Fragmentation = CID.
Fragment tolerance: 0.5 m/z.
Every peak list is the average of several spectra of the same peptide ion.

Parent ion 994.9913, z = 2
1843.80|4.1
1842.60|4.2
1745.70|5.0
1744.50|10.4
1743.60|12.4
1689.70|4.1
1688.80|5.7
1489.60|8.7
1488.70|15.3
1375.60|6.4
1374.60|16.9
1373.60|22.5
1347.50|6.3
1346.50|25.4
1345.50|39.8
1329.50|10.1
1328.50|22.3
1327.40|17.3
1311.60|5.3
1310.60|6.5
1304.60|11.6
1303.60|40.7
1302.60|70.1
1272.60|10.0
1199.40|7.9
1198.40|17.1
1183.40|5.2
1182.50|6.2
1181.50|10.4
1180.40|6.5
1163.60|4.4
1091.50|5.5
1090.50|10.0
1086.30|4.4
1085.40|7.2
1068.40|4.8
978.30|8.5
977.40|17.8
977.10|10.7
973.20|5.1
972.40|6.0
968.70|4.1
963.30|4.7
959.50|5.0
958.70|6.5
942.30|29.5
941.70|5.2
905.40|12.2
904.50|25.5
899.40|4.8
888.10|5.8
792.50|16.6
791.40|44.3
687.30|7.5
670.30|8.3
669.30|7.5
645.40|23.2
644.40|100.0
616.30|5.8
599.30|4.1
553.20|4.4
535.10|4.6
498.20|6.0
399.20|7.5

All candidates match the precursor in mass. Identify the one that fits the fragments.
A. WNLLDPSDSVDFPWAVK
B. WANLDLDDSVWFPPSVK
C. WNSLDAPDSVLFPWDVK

WNSLDAPDSVLFPWDVK, choice C. Matched b and y ions: 6 for A, 3 for B and 16 for C.

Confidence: 99%
Ion assignments: b5-NH3 (599.30) | b5 (616.30) | y5 (644.40) | y5 iso1 (645.40) | b6-H2O (669.30) | b6-NH3 (670.30) | y6 (791.40) | y6 iso1 (792.50) | b8 (899.40) | y7 (904.50) | y7 iso1 (905.40) | b10-NH3 (1068.40) | b10 (1085.40) | b10 iso1 (1086.30) | y9 (1090.50) | y9 iso1 (1091.50) | b11-H2O (1180.40) | b11-NH3 (1181.50) | b11-NH3 iso1 (1182.50) | b11 (1198.40) | b11 iso1 (1199.40) | y11 (1302.60) | y11 iso1 (1303.60) | b12-H2O (1327.40) | b12-NH3 (1328.50) | b12-NH3 iso1 (1329.50) | b12 (1345.50) | b12 iso1 (1346.50) | y12 (1373.60) | y12 iso1 (1374.60) | y13 (1488.70) | y13 iso1 (1489.60) | y15 (1688.80) | y15 iso1 (1689.70) | b15 (1743.60) | b15 iso1 (1744.50)